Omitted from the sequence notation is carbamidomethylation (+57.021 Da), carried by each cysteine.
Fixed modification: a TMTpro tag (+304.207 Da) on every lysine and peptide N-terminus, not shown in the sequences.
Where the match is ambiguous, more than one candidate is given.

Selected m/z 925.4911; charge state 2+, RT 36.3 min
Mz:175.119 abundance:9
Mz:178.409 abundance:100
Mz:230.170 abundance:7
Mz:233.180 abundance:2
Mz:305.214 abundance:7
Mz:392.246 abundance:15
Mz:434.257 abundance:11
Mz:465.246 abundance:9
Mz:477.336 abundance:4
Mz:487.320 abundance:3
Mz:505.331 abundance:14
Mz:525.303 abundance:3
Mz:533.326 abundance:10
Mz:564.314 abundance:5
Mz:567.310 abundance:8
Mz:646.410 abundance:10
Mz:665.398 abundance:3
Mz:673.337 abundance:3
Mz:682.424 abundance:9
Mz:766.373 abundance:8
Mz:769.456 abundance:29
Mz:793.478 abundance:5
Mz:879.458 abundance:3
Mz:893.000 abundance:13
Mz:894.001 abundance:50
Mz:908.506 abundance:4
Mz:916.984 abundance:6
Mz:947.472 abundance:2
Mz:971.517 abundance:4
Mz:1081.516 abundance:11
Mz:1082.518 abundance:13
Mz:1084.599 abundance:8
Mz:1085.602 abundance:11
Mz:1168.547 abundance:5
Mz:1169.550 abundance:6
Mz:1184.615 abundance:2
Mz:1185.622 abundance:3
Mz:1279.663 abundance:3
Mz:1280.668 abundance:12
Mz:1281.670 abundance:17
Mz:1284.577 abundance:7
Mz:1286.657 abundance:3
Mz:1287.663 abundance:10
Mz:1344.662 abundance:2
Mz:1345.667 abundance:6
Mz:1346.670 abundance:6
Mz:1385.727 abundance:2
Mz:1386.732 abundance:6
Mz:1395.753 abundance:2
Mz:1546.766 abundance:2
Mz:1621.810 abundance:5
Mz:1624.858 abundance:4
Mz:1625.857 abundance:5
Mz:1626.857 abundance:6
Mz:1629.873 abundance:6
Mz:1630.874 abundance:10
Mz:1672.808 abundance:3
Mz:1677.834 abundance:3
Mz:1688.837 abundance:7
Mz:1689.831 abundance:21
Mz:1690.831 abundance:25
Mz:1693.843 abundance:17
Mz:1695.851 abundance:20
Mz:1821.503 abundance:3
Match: CVSDISDSPPTLVR
Confidence in the match: very strong
PTMs: only the fixed ones
Theoretical neutral mass: 1848.9576 Da
Error: +5.4 ppm
Share of listed intensity explained: 23%
Cleavages seen: 7 of 13
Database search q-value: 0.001
Protein: BLOC-3 complex member HPS4 (HPS4, Q9NQG7)
Measured neutral mass: 1848.968 Da
Order taken from the database: S3-D4, S6-D7, P9-V13
Assignments: 769.46: y7 | 1082.52: b7 M+1 | 1081.52: b7 | 1085.60: y10 M+1 | 465.25: b1 | 175.12: y1 | 682.42: y6 | 1084.60: y10 | 766.37: b4 | 305.21: intact tag | 1169.55: b8 M+1 | 1168.55: b8 | 564.31: b2 | 971.52: y9 | 1286.66: y12 | 879.46: b5 | 665.40: y6-NH3 | 1385.73: y13

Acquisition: Organism: Homo sapiens. Recorded for this sample: strain: HCT116; material: cell lysate; extract: soluble fraction after 48-58 °C heat gradient; multiplexed treatments: water control, O-acetyl-ADP-ribose, ADP-ribose, nicotinamide, NAD, AMP (1 mM each). The digestion used trypsin. MS2 spectra: HCD, acquired on Orbitrap Fusion Lumos.